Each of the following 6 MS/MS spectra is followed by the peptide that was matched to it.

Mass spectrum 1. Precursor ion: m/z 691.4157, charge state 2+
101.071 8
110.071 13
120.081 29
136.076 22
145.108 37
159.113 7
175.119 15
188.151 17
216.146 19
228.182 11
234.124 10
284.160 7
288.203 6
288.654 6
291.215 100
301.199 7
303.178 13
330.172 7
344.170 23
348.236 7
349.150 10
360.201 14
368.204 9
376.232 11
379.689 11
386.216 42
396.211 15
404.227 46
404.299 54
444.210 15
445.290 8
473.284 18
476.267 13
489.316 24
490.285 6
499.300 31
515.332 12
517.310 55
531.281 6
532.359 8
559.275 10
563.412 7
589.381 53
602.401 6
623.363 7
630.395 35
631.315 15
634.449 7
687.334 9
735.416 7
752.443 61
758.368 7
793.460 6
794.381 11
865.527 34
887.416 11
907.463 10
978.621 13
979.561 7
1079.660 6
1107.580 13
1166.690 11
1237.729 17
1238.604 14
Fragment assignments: y1+ +K(+144.10) = 291.215; y2+ +L = 404.299; y3+ +Q = 532.359; y4+ +G = 589.381; y5+ +Y = 752.443; y6+ +L = 865.527; y8+ +TL = 1079.660; y9+ +S = 1166.690; b1+ +(+144.10)-A = 216.146; b2+ +S = 303.178; b3+ +T = 404.227; b4+ +L = 517.310; b5+ +L = 630.395; b6+ +Y = 793.460; y3-NH3+ = 515.332; y5-NH3+ = 735.416; b3-H2O+ = 386.216; b4-H2O+ = 499.300; a1+ = 188.151; a3+ = 376.232; a4+ = 489.316; a5+ = 602.401; internal-YGQ = 349.150; imm Q = 101.071; imm Y = 136.076; intact tag = 145.108
Best match: (+144.10)-ASTLLYGQLK(+144.10)
Assignment confidence: 0.99
Other possibilities: none found
Molecular formula: C58[13C]6H108N14[15N]2O17
Calculated mass: 1380.8220 Da
Error: -3.8 ppm
Species: Mus musculus
Observed mass: 1380.817 Da
Order taken from the database: none

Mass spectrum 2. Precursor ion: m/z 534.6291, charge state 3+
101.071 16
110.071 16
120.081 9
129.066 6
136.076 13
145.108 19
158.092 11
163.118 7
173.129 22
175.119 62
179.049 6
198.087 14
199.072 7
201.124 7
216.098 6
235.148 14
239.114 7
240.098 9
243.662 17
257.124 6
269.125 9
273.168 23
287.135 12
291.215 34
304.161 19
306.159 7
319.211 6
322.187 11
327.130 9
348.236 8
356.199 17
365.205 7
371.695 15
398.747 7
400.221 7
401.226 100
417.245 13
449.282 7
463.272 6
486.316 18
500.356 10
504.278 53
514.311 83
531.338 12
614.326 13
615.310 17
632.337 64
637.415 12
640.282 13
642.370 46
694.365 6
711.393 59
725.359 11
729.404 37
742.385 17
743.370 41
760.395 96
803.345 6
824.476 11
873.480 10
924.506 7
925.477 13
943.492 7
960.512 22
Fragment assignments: y1+ +R = 175.119; y2+ +E = 304.161; y3+ +I = 417.245; y4+ +S = 504.278; y5+ +Q = 632.337; y6+ +Q = 760.395; y7+ +I = 873.480; y8+ +S = 960.512; b1+ +(+144.10)-Q = 273.168; b2+ +Q = 401.226; b3+ +I = 514.311; b4+ +Q = 642.370; b5+ +S = 729.404; y1-NH3+ = 158.092; y2-NH3+ = 287.135; y3-NH3+ = 400.221; y5-H2O+ = 614.326; y5-NH3+ = 615.310; y6-H2O+ = 742.385; y6-NH3+ = 743.370; y6-H2O++ = 371.695; y8-NH3+ = 943.492; b5-H2O+ = 711.393; b6-H2O+ = 824.476; a3+ = 486.316; internal-SI-CO = 173.129; internal-QS-H2O = 198.087; internal-SI = 201.124; internal-QS = 216.098; internal-QQ = 257.124; imm Q = 101.071; intact tag = 145.108
Best match: (+144.10)-QQIQSIQQSIER
Assignment confidence: 0.99
Other possibilities: none found
Molecular formula: C64[13C]3H116N21[15N]O23
Calculated mass: 1600.8655 Da
Error: +0.0 ppm
Species: Mus musculus
Observed mass: 1600.865 Da
Order taken from the database: none

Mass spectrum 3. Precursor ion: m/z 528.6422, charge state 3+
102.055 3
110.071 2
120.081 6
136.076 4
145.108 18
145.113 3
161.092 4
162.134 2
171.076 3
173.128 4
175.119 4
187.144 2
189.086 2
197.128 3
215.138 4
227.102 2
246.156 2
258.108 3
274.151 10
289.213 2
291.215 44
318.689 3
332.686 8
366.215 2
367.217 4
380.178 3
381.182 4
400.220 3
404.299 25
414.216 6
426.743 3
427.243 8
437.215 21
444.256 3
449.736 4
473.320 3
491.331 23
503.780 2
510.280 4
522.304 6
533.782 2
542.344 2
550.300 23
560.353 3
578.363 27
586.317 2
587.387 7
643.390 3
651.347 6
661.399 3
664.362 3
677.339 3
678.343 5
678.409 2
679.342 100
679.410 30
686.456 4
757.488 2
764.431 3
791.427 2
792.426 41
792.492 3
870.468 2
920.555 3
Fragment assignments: y1+ +K(+144.10) = 291.215; y2+ +I = 404.299; y3+ +S = 491.331; y4+ +S = 578.363; y5+ +T = 679.410; y6+ +I = 792.492; b1+ +(+144.10)-E = 274.151; b2+ +Y = 437.215; b3+ +I = 550.300; b4+ +E = 679.342; b5+ +I = 792.426; y3-H2O+ = 473.320; y4-H2O+ = 560.353; y5-H2O+ = 661.399; a1+ = 246.156; a3+ = 522.304; a4+ = 651.347; a5+ = 764.431; internal-TS-CO = 161.092; internal-TS-H2O = 171.076; internal-IT-CO = 187.144; internal-TS = 189.086; internal-IT-H2O = 197.128; internal-IT = 215.138; imm E = 102.055; imm Y = 136.076; intact tag = 145.108
Best match: (+144.10)-EYIEIITSSIK(+144.10)
Assignment confidence: 0.99
Other possibilities: none found
Molecular formula: C67[13C]6H122N14[15N]2O22
Calculated mass: 1582.9062 Da
Error: -0.9 ppm
Species: Mus musculus
Observed mass: 1582.905 Da
Order taken from the database: none

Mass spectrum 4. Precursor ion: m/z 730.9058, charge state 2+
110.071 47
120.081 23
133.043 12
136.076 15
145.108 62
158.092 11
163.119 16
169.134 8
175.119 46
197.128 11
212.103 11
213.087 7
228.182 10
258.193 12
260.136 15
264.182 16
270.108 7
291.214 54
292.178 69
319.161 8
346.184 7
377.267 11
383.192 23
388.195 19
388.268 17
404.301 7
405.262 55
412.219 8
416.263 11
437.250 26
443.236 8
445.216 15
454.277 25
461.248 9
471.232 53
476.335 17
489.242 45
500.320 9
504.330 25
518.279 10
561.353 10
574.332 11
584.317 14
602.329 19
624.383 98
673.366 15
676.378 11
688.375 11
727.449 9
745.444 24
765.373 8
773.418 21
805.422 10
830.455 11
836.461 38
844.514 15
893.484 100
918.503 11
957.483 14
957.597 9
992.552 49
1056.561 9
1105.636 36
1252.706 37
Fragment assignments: y1+ +R = 175.119; y4+ +PVM(+15.99) = 518.279; y6+ +GI = 688.375; y9+ +GPD = 957.483; y10+ +V = 1056.561; b1+ +(+144.10)-F = 292.178; b2+ +L = 405.262; b3+ +V = 504.330; b4+ +G = 561.353; b7+ +PDG = 830.455; y1-NH3+ = 158.092; y4-CH4SO+ = 454.277; y6-CH4SO+ = 624.383; y8-CH4SO+ = 836.461; y9-CH4SO+ = 893.484; y10-CH4SO+ = 992.552; y11-CH4SO+ = 1105.636; a1+ = 264.182; a2+ = 377.267; a3+ = 476.335; internal-GPD = 270.108; internal-PDGI = 383.192; imm F = 120.081; intact tag = 145.108
Best match: (+144.10)-FLVGPDGIPVM(+15.99)R
Assignment confidence: 0.99
Other possibilities: none found
Molecular formula: C64[13C]3H109N16[15N]O17S
Calculated mass: 1459.7979 Da
Error: -0.6 ppm
Observed mass: 1459.797 Da
Order taken from the database: P5-D6, P9-M11

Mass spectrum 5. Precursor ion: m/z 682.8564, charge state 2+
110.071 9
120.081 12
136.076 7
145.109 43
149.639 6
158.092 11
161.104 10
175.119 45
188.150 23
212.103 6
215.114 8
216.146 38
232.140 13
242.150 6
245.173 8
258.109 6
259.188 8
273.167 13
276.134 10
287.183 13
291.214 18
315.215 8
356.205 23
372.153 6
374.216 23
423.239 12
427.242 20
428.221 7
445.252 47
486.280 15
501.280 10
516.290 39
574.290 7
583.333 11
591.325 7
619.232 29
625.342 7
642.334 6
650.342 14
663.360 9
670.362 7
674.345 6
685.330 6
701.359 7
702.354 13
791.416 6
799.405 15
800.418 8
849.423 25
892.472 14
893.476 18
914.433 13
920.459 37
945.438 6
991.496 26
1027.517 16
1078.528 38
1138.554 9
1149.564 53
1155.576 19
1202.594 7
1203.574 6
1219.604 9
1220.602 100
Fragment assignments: y1+ +R = 175.119; y2+ +G = 232.140; y5+ +ENV = 574.290; y6+ +Q = 702.354; y7+ +F = 849.423; y9+ +AA = 991.496; y10+ +S = 1078.528; y11+ +A = 1149.564; b1+ +(+144.10)-A = 216.146; b2+ +A = 287.183; b3+ +S = 374.216; b4+ +A = 445.252; b5+ +A = 516.290; b6+ +F = 663.360; b7+ +Q = 791.416; b8+ +E = 920.459; y1-NH3+ = 158.092; y2-NH3+ = 215.114; y4-NH3+ = 428.221; y6-NH3+ = 685.330; b3-H2O+ = 356.205; b4-H2O+ = 427.242; a1+ = 188.150; a2+ = 259.188; precursor-NH3++ = 674.345; internal-QE = 258.109; internal-FQ = 276.134; internal-QEN = 372.153; imm F = 120.081; intact tag = 145.109
Best match: (+144.10)-AASAAFQENVGR
Assignment confidence: 0.99
Other possibilities: none found
Molecular formula: C55[13C]3H93N18[15N]O19
Calculated mass: 1363.6966 Da
Error: +1.2 ppm
Species: Mus musculus
Observed mass: 1363.698 Da
Order taken from the database: N9-V10

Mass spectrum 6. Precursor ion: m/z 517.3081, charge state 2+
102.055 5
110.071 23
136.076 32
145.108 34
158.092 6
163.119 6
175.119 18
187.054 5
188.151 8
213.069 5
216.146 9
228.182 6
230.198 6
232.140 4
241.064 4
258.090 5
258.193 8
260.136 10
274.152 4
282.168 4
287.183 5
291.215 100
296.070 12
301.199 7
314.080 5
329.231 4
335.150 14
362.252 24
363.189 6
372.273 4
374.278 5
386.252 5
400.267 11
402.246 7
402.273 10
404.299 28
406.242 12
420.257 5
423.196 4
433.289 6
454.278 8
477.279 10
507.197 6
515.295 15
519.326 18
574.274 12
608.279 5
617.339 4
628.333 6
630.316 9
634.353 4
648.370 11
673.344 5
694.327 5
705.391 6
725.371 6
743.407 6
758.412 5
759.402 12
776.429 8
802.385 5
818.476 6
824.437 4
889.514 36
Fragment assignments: y1+ +K(+144.10) = 291.215; y2+ +I = 404.299; y3+ +D = 519.326; y4+ +D = 634.353; y5+ +A = 705.391; y6+ +L = 818.476; b1+ +(+144.10)-A = 216.146; b2+ +L = 329.231; b3+ +A = 400.267; b4+ +D = 515.295; b5+ +D = 630.316; b6+ +I = 743.407; a1+ = 188.151; a3+ = 372.273; intact tag = 145.108
Best match: (+144.10)-ALADDIK(+144.10)
Assignment confidence: 0.95
Other possibilities: none found
Molecular formula: C40[13C]6H80N10[15N]2O14
Calculated mass: 1032.6059 Da
Error: -4.1 ppm
Observed mass: 1032.602 Da
Order taken from the database: none

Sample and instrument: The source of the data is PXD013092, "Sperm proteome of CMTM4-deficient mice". Source species: Mus musculus. Conditions of this sample: material: sperm; itraq mix: Cmtm4 knockout and wild type. Protease used: trypsin. Instrument = Q Exactive.